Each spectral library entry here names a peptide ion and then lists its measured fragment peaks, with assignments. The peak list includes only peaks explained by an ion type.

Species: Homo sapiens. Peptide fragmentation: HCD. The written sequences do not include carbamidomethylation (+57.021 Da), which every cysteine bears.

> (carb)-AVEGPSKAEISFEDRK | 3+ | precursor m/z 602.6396
- 120.08 [14%] = imm(F)
- 127.09 [13%] = internal GP-CO
- 129.10 [100%] = y1-H2O+
- 130.09 [17%] = y1-NH3+
- 147.11 [27%] = y1+
- 155.08 [12%] = internal GP
- 186.12 [8%] = a2+
- 198.12 [5%] = internal SK-H2O
- 201.12 [16%] = internal IS
- 214.12 [37%] = b2+
- 216.13 [10%] = internal SK
- 229.12 [14%] = internal VE
- 242.11 [5%] = internal GPS
- 303.22 [26%] = y2+
- 313.19 [14%] = internal PSK
- 325.15 [15%] = b3-H2O+
- 343.16 [18%] = b3+
- 347.68 [11%] = y5++
- 370.21 [8%] = internal GPSK
- 418.24 [25%] = y3+
- 504.26 [7%] = b10-H2O++
- 547.28 [21%] = y4+
- 611.83 [18%] = y10++
- 655.34 [10%] = y11++
- 694.35 [25%] = y5+
- 695.34 [11%] = b7-NH3+
- 703.87 [22%] = y12++
- 723.37 [10%] = y13-H2O++
- 732.38 [74%] = y13++
- 781.38 [75%] = y6+
- 787.90 [29%] = y14-H2O++
- 796.90 [47%] = y14++
- 846.43 [16%] = y15++
- 894.47 [32%] = y7+
- 895.41 [11%] = b9-NH3+
- 912.44 [16%] = b9+
- 1005.50 [8%] = y8-H2O+
- 1023.51 [36%] = y8+
- 1076.54 [7%] = y9-H2O+
- 1094.55 [62%] = y9+
- 1309.67 [10%] = y11+
Assignment confidence: 99%

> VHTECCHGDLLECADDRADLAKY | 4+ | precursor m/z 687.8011
- 110.07 [28%] = imm(H)
- 133.04 [8%] = imm(C(cam))
- 136.08 [24%] = imm(Y)
- 182.08 [31%] = y1+
- 209.14 [26%] = a2+
- 237.13 [100%] = b2+
- 310.18 [43%] = y2+
- 338.18 [10%] = b3+
- 381.21 [6%] = y3+
- 462.67 [8%] = b7++
- 476.25 [28%] = y8++
- 494.30 [6%] = y4+
- 539.69 [10%] = b9-H2O++
- 548.70 [23%] = b9++
- 596.23 [9%] = b10-H2O++
- 605.24 [28%] = b10++
- 661.78 [12%] = b11++
- 663.03 [39%] = y22++++
- 663.28 [56%] = y22++++ iso1
- 663.53 [46%] = y22++++ iso2
- 683.29 [29%] = parent-H2O++++
- 683.55 [48%] = parent-NH3++++
- 683.80 [45%] = parent-NH3++++ iso1
- 726.30 [12%] = b12++
- 752.30 [38%] = b19+++
- 789.99 [18%] = b20+++
- 804.34 [6%] = y20+++
- 813.67 [20%] = b21+++
- 838.02 [46%] = y21+++
- 884.42 [8%] = y15++
- 899.35 [8%] = b15++
- 912.92 [18%] = y16++
- 1127.94 [16%] = b19++
- 1184.48 [9%] = b20++
Assignment confidence: 99%